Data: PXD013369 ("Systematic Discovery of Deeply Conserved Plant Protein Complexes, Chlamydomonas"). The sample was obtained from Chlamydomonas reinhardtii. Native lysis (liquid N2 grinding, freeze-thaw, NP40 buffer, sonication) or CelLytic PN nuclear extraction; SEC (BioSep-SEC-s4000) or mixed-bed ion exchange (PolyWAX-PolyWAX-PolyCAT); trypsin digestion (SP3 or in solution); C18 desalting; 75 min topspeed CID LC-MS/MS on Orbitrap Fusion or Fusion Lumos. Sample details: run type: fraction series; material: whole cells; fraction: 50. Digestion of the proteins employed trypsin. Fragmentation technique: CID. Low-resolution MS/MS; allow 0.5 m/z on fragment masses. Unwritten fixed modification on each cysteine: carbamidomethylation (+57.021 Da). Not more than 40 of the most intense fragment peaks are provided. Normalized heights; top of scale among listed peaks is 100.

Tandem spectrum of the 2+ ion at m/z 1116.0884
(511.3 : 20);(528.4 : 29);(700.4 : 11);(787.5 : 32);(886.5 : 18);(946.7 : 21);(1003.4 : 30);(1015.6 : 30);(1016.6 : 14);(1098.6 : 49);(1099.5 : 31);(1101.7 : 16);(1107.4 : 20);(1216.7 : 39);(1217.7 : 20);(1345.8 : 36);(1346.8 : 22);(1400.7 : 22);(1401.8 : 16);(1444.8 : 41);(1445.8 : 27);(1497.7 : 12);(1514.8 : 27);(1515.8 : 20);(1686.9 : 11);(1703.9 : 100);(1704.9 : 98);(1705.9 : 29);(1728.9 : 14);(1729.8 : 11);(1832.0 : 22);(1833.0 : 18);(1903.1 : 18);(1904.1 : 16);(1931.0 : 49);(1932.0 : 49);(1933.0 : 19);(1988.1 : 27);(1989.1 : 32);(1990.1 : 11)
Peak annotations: 528.4 y5; 700.4 y7; 787.5 y8; 886.5 y9; 1015.6 y10; 1400.7 y14; 1514.8 y15; 1728.9 y17; 946.7 y18^2; 1003.4 y19^2; 1101.7 b10; 1216.7 b11; 1345.8 b12; 1444.8 b13; 1703.9 b16; 1832.0 b17; 1931.0 b18; 1988.1 b19; 511.3 y5-NH3; 1497.7 y15-NH3; 1686.9 b16-NH3; 1903.1 a18; 1107.4 precursor-H2O^2; 1016.6 y10 M+1; 1217.7 b11 M+1; 1346.8 b12 M+1; 1401.8 y14 M+1; 1445.8 b13 M+1; 1515.8 y15 M+1; 1704.9 b16 M+1; 1729.8 y17 M+1; 1833.0 b17 M+1; 1932.0 b18 M+1; 1989.1 b19 M+1
Best hit: LLLYTLNGGRDEVSGDQVGPK (prob. 0.99)
Modifications: none | Calculated monoisotopic mass: 2230.1594 Da | Matched intensity: 86% | Cleavages seen: 14 of 20 | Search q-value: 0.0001 | Observed mass: 2230.162 Da